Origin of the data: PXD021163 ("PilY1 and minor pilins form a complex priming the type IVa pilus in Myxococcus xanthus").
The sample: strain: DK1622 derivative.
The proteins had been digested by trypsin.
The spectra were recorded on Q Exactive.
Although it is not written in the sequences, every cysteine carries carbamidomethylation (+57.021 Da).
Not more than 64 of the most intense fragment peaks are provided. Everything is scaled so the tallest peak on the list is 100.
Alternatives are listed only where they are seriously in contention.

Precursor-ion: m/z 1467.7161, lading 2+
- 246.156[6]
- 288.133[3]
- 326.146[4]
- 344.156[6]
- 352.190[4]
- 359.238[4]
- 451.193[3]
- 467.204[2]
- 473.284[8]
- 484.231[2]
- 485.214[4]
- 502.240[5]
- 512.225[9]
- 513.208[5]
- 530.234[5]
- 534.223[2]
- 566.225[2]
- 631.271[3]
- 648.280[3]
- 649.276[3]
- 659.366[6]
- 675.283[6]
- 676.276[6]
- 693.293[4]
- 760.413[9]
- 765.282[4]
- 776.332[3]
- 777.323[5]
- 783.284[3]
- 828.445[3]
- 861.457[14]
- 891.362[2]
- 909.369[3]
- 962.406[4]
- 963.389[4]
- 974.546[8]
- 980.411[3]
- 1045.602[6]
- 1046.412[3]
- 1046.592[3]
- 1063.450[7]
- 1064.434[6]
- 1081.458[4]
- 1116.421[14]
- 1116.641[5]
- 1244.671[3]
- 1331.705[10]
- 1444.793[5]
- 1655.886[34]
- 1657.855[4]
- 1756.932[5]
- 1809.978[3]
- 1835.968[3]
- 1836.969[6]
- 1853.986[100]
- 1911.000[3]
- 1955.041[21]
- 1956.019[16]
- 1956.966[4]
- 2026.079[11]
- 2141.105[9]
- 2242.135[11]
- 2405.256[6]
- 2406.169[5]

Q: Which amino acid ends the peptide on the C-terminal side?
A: Arginine, written R.

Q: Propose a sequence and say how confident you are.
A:
#1 AGNTWYTDATPTPNLSQAALTTWNIAR (confidence 99%)

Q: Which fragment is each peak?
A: y2 246.156, internal TW 288.133, b4-H2O 326.146, b4 344.156, y3 359.238, y4 473.284, a5 502.240, b5-H2O 512.225, b5-NH3 513.208, b5 530.234, internal WYTD 566.225, y5 659.366, b6-H2O 675.283, b6-NH3 676.276, b6 693.293, y6 760.413, b7-H2O 776.332, b7-NH3 777.323, y15++ 828.445, y7 861.457, b8-H2O 891.362, b8 909.369, b9-H2O 962.406, b9-NH3 963.389, y8 974.546, b9 980.411, b10-H2O 1063.450, b10-NH3 1064.434, b10 1081.458, y11 1244.671, y12 1331.705, y13 1444.793, y15 1655.886, y16 1756.932, y17-H2O 1835.968, y17-NH3 1836.969, y17 1853.986, y18 1955.041, y19 2026.079, y20 2141.105, y21 2242.135

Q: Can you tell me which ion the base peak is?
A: The signal at m/z 1853.986 is annotated y17: the last 17 residues (PTPNLSQAALTTWNIAR), charge 1+.

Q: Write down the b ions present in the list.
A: b4, b5, b6, b8, b9 and b10.